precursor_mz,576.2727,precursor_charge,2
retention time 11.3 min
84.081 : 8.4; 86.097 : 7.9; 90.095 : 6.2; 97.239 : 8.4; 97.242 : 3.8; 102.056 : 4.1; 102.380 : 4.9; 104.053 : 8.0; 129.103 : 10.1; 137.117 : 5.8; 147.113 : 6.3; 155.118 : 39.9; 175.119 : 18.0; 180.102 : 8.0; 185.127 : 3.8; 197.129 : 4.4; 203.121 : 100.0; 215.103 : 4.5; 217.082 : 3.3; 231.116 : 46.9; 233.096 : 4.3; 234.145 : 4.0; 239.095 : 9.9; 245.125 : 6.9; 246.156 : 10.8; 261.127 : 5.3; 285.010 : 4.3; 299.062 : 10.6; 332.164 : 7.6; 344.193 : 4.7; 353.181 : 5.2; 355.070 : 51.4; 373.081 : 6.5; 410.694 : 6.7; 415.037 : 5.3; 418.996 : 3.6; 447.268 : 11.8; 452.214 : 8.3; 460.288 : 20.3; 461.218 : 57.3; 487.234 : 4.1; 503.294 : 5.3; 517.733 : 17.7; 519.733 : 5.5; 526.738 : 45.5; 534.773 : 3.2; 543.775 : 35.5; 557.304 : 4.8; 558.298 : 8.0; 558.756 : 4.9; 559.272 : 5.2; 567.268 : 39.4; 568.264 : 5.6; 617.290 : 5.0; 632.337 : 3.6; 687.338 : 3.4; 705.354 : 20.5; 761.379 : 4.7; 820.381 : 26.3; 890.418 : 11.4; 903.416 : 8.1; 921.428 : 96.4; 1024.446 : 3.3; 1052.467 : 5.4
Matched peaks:
y1	147.11
y2	234.15
y4	447.27
y6	705.35
y6^2	353.18
y7	820.38
y7^2	410.69
y8	921.43
y8^2	461.22
y9	1052.47
y9^2	526.74
b2	231.12
b3	332.16
y1-18	129.10
y5-18	558.30
y6-18	687.34
y8-18	903.42
y8-18^2	452.21
y9-18^2	517.73
a2	203.12
p-18^2	567.27
internal TD	217.08
internal MT	233.10
Imm-K-17	84.08
Imm-E	102.06
Imm-M	104.05
Assignment: VMTDEEGRSK
Match confidence: 99%
PTMs: none | Formula: C45H78N14O19S | Precursor error: +1.7 ppm | Bond coverage: 7 of 9 | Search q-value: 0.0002 | Protein's organism: Drosophila melanogaster | Stretches of unproven order: G7-R8

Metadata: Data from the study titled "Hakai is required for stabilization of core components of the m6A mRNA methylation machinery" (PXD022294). The sample was prepared from Drosophila melanogaster. Recorded for this sample: strain: S2R+; material: cells; silac mix: Hakai knockdown (heavy) vs lacZ control knockdown (light), forward. Peptides were produced with trypsin as the protease. These are HCD spectra acquired on Q Exactive Plus.